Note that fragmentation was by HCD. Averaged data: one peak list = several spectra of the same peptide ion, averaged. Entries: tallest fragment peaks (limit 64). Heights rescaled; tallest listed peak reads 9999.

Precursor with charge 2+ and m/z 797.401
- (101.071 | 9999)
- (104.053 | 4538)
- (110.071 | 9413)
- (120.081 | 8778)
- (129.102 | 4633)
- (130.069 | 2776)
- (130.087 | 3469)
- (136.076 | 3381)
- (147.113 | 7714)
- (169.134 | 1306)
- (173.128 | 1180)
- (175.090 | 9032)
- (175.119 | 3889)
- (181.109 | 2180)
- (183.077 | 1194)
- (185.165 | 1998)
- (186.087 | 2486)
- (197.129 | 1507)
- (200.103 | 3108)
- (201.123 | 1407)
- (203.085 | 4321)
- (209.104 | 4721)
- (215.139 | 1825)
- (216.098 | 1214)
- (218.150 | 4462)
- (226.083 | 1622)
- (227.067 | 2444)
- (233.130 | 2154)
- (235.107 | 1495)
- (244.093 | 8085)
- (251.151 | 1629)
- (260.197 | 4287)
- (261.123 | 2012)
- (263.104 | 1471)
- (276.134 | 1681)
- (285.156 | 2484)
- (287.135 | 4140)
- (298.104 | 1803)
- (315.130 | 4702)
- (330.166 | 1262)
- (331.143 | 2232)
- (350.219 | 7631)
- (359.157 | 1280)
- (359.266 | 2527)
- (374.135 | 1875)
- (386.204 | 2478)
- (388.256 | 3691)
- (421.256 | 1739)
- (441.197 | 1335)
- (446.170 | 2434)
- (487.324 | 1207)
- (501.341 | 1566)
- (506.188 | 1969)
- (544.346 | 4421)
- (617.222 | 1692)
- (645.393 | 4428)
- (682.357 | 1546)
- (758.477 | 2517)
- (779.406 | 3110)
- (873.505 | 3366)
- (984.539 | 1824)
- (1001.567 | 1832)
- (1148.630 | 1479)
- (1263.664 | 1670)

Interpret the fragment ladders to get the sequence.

Given a precursor m/z of 797.401 and a charge of 2+, the neutral mass equals 1592.787 Da.

We read the y series from the C-terminus, starting from water plus a proton (19.018):
y1 147.113: +128.095 = K
y2 260.197: +113.084 = L/I
y3 359.266: +99.069 = V
y4 487.324: +128.058 = Q
y5 544.346: +57.022 = G
y6 645.393: +101.047 = T
y7 758.477: +113.084 = L/I
y8 873.505: +115.028 = D
y9 1001.567: +128.062 = Q
y10 1148.630: +147.063 = F
y11 1263.664: +115.034 = D
MH+ minus the last y ion: 330.13 = residues not identified by this step

b-ion ladder, read starting at the N-terminus, from a single proton (1.007):
b2 203.085: +202.078 = a gap that may be A + M, or C + V, or D + S, or T + T (this step gives no order)
b3 331.143: +128.058 = Q
b4 446.170: +115.027 = D

Result: [202.078 Da]QDFQDLTGQVLK, incomplete where a mass is shown. L is written for L/I.

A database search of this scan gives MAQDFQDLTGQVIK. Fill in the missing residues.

The gap of 202.078 is MA, calculated 202.078.
Whole peptide: calculated 1592.787 Da, measured 1592.787.

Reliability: 0.99
Labelled peaks:
* 101.071 = immonium Q
* 104.053 = immonium M
* 120.081 = immonium F
* 129.102 = y1-H2O
* 130.087 = y1-NH3
* 147.113 = y1
* 175.090 = a2
* 203.085 = b2
* 260.197 = y2
* 285.156 = internal GQV
* 287.135 = internal TGQ
* 315.130 = internal AQD
* 330.166 = internal DLT
* 331.143 = b3
* 359.266 = y3
* 386.204 = internal TGQV
* 446.170 = b4
* 487.324 = y4
* 506.188 = internal DFQD
* 544.346 = y5
* 645.393 = y6
* 758.477 = y7
* 873.505 = y8
* 984.539 = y9-NH3
* 1001.567 = y9
* 1148.630 = y10
* 1263.664 = y11